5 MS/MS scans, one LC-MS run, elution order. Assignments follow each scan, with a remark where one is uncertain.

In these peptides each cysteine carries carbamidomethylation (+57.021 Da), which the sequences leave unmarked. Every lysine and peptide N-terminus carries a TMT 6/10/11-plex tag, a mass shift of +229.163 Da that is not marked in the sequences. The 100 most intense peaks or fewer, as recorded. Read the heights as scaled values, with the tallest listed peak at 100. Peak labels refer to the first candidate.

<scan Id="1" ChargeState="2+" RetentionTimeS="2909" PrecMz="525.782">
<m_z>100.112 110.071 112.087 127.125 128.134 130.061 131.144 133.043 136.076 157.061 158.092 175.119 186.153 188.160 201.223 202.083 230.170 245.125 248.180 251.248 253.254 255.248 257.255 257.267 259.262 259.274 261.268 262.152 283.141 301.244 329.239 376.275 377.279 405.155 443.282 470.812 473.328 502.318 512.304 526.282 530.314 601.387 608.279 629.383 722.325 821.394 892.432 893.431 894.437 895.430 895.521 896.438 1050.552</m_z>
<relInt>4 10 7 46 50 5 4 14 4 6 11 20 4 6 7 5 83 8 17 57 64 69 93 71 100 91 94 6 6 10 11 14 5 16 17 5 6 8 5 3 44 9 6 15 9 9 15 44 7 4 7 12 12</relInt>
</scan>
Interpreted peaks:
mz,ion
175.119,y1
262.152,y2
608.279,y5
722.325,y6
329.239,b1
443.282,b2
530.314,b3
629.383,b4
158.092,y1-NH3
245.125,y2-NH3
405.155,y3-NH3
512.304,b3-H2O
301.244,a1
502.318,a3
601.387,a4
1050.552,precursor
112.087,immonium R-NH3
133.043,immonium C(cam)
230.170,cleaved tag
127.125,reporter ion
128.134,reporter ion
131.144,reporter ion
Interpretation: VNSVCSR (0.90)
Calculated monoisotopic mass: 1049.5491 Da; Species: Mytilus galloprovincialis; Order not shown by the fragments: none

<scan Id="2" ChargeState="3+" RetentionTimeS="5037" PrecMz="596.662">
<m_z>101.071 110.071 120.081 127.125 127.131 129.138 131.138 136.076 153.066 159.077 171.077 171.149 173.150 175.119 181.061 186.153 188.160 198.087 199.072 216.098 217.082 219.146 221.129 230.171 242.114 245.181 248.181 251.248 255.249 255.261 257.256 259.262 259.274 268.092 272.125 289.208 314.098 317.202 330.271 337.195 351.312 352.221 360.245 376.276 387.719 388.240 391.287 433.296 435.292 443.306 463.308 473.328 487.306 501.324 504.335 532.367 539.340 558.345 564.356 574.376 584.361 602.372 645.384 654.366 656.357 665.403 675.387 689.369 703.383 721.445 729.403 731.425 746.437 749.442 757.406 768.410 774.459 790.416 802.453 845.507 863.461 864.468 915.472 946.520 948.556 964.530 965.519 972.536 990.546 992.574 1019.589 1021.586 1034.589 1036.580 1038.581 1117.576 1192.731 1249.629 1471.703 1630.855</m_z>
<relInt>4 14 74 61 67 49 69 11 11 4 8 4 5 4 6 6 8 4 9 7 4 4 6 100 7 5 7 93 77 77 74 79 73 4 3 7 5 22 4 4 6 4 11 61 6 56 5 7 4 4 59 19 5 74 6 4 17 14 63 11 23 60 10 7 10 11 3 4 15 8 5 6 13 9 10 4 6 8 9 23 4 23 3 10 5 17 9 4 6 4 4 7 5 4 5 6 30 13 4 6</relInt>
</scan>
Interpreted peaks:
mz,ion
376.276,y1
539.340,y2
654.366,y3
768.410,y4
915.472,y5
337.195,b4^2+
387.719,b5^2+
1249.629,b9
656.357,b4-NH3
757.406,b5-NH3
1117.576,b8-NH3
120.081,immonium F
136.076,immonium Y
230.171,cleaved tag
127.125,reporter ion
127.131,reporter ion
129.138,reporter ion
131.138,reporter ion
Interpretation: TRGETVFNDYK (0.85)
Calculated monoisotopic mass: 1786.9619 Da; Species: Mytilus galloprovincialis; Order not shown by the fragments: T1-E4

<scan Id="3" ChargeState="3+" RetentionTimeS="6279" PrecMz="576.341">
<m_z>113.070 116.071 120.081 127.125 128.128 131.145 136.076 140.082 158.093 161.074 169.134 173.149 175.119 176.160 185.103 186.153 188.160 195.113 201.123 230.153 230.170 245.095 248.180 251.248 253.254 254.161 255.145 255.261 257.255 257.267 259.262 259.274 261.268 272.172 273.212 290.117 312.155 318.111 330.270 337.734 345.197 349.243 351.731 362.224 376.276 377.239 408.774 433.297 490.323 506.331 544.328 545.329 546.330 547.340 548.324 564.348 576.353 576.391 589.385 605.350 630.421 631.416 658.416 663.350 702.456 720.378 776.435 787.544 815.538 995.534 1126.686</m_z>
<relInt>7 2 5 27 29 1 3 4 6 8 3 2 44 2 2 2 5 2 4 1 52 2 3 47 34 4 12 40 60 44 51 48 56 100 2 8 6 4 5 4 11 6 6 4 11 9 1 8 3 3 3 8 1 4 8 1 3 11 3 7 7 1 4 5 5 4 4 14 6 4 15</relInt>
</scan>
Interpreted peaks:
mz,ion
175.119,y1
272.172,y2
345.197,b1
702.456,b2
351.731,b2^2+
815.538,b3
506.331,b5^2+
1126.686,b6
158.093,y1-NH3
254.161,y2-H2O
255.145,y2-NH3
787.544,a3
312.155,int. PVD
230.170,cleaved tag
127.125,reporter ion
128.128,reporter ion
131.145,reporter ion
Interpretation: DKIPVDLTDPR (0.75)

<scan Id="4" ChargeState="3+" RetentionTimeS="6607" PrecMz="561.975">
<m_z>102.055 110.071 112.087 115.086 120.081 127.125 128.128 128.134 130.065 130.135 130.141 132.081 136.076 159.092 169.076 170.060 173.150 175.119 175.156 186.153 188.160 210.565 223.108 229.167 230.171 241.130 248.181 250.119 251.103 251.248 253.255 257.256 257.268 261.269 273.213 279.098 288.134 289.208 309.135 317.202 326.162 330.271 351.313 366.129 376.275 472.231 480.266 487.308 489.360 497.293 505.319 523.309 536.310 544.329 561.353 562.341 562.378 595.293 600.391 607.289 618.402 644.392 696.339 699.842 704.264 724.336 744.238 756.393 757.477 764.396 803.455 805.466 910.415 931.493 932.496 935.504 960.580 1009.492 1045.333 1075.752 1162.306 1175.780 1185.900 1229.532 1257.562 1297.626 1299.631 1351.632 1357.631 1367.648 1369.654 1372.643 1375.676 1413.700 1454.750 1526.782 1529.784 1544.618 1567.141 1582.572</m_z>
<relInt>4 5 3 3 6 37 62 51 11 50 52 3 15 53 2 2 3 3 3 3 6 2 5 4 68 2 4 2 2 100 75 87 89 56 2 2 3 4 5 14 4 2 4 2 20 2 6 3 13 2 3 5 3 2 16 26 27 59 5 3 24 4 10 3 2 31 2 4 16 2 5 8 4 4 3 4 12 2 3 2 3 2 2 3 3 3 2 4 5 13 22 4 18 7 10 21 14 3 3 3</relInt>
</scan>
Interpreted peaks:
mz,ion
489.360,y2
618.402,y3
960.580,y5
317.202,b1
480.266,b2
595.293,b3
724.336,b4
910.415,b5
600.391,y3-H2O
757.477,y4-NH3
536.310,y6-H2O^2+
289.208,a1
696.339,a4
472.231,int. EWR
102.055,immonium E
112.087,immonium R-NH3
136.076,immonium Y
159.092,immonium W
230.171,cleaved tag
127.125,reporter ion
128.128,reporter ion
128.134,reporter ion
130.135,reporter ion
130.141,reporter ion
Interpretation: SYDEWREKL (0.90)
Calculated monoisotopic mass: 1682.9034 Da; Species: Mytilus galloprovincialis; Order not shown by the fragments: K8-L9

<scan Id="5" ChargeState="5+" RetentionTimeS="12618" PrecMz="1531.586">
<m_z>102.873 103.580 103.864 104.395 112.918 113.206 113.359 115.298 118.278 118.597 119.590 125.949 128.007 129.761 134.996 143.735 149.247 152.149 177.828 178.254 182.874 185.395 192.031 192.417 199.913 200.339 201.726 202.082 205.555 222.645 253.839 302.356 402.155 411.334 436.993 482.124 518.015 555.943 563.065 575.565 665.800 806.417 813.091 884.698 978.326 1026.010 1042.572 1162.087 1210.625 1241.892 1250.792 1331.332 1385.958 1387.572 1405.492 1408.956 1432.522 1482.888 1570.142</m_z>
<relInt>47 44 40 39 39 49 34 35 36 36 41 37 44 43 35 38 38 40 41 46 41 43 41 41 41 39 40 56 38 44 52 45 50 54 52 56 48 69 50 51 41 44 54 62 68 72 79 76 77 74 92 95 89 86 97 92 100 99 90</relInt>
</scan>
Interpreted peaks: no assignments
Interpretation: unknown

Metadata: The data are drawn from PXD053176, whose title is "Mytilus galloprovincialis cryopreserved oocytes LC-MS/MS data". Sample origin: Mytilus galloprovincialis. Sample conditions: material: oocytes; multiplexed conditions: seawater control, DMSO 1.5 M, ethylene glycol 1.5 M, each cryoprotectant with flash freezing or monitored slow freezing; fraction: 4. Proteins were cut into peptides with trypsin. The data come from LTQ Orbitrap Elite.